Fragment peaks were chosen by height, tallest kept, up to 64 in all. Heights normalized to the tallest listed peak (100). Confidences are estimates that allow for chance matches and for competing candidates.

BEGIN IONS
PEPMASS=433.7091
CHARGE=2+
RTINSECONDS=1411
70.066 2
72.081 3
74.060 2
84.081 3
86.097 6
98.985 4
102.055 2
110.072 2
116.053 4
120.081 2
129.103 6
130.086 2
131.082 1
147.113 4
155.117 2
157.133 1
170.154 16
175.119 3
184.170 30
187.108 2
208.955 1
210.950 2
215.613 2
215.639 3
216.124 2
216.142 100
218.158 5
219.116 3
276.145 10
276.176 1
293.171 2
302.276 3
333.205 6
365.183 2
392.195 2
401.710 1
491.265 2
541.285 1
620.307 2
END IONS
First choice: M[Oxidation]VEVC[Propionamide]AK
Estimated confidence: possible
Observed mass: 865.404 Da
Ions assigned: 72.081 is immonium V | 84.081 is immonium K-NH3 | 102.055 is immonium E | 129.103 is y1-H2O | 130.086 is y1-NH3 | 147.113 is y1 | 219.116 is a2 | 392.195 is y3 | 401.710 is precursor-CH4SO++ | 491.265 is y4 | 620.307 is y5

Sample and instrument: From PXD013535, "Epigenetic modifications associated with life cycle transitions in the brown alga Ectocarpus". Species sampled: Ectocarpus siliculosus. Experimental condition: strain: Ec32; material: histones from isolated nuclei; extract: acid-extracted histones, SDS-PAGE gel band, protease digest. The digest was prepared with trypsin. Instrument: Q Exactive HF-X, HCD.